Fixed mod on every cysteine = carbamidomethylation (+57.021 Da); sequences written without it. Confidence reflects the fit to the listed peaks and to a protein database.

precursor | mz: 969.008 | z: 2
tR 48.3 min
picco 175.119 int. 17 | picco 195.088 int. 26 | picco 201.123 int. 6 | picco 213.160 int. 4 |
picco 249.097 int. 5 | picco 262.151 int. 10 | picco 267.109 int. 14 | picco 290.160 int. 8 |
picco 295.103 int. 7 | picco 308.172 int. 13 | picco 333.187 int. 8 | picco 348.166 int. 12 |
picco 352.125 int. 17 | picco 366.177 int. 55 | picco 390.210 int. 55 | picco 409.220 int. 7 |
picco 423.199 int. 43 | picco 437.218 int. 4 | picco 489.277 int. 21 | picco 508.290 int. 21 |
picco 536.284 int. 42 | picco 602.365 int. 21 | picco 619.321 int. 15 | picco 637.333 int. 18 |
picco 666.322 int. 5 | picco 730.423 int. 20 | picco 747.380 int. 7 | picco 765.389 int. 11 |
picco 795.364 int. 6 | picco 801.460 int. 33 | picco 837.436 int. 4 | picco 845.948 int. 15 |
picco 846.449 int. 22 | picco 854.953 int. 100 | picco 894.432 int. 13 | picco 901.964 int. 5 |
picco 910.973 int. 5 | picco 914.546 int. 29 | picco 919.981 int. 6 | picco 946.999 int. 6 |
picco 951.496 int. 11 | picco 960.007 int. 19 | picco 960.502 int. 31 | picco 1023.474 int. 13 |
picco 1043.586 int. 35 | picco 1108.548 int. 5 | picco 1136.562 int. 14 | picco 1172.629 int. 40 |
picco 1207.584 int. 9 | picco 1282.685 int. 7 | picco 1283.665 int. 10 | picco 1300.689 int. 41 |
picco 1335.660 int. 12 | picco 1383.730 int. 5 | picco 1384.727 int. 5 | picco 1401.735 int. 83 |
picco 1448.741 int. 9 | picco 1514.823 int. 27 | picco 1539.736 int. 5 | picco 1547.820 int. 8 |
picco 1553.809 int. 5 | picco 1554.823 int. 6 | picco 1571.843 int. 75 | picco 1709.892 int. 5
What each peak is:
mz,ion
175.12,y1
262.15,y2
333.19,y3
390.21,y4
489.28,y5
602.37,y6
730.42,y7
801.46,y8
914.55,y9
1043.59,y10
1172.63,y11
1300.69,y12
1401.74,y13
1514.82,y14
1571.84,y15
854.95,y16 2+
366.18,b3
423.20,b4
536.28,b5
637.33,b6
765.39,b7
894.43,b8
1023.47,b9
1136.56,b10
1335.66,b12
1448.74,b13
1547.82,b14
1282.69,y12-H2O
1283.67,y12-NH3
1383.73,y13-H2O
1554.82,y15-NH3
845.95,y16-H2O 2+
846.45,y16-NH3 2+
348.17,b3-H2O
619.32,b6-H2O
747.38,b7-H2O
201.12,a2
508.29,a5
960.01,precursor-H2O 2+
960.50,precursor-NH3 2+
195.09,int(HG)
213.16,int(LV)
249.10,int(EH-H2O)
267.11,int(EH)
308.17,int(HGL)
409.22,int(HGLT)
437.22,int(EHGL)
1384.73,y13-H2O isotope
Candidates: {"VEHGLTQEELAQLVGASR": "firm"}
Mods: none
Monoisotopic mass: 1936.0014 Da
Share of listed intensity explained: 91%
Cleavages seen: 16 of 17
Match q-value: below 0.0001
Protein match: CRP-like cAMP-activated global transcriptional regulator (FRAAL6556, Q0RBK5)
Location: 199-216
Neutral mass: 1936.001 Da
Residues whose order the peaks leave open: V1-E2

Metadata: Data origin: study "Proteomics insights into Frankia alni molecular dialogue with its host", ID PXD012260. The sample analysed here came from Frankia alni ACN14a. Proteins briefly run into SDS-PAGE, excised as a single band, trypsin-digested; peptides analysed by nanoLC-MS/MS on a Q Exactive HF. The sample: strain: ACN14a. The proteins had been digested by trypsin.